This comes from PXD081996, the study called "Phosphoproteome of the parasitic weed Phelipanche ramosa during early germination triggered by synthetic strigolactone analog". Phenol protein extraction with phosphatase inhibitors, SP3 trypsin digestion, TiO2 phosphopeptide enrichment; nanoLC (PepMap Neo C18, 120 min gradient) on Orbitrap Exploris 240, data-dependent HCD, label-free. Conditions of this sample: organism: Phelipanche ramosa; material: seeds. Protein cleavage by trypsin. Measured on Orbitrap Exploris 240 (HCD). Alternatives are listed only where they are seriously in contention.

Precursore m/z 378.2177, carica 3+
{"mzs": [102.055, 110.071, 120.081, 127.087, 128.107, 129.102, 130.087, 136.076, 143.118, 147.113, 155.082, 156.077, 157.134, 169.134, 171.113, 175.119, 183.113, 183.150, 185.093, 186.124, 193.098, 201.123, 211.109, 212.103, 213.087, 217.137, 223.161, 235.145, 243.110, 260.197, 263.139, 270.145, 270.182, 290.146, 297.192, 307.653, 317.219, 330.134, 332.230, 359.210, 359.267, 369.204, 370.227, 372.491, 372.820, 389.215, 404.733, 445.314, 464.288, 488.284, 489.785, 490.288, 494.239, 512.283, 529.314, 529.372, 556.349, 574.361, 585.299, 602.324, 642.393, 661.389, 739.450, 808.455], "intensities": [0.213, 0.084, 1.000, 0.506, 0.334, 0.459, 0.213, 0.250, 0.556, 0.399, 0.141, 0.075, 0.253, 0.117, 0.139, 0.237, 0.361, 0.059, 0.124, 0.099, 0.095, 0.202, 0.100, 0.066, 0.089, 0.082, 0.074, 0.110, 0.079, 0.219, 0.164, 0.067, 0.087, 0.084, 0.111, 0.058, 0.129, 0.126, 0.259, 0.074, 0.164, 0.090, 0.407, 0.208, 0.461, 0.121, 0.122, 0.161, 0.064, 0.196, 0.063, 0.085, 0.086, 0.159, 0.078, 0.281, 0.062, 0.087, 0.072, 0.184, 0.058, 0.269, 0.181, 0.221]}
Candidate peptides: none found
Neutral mass: 1131.631 Da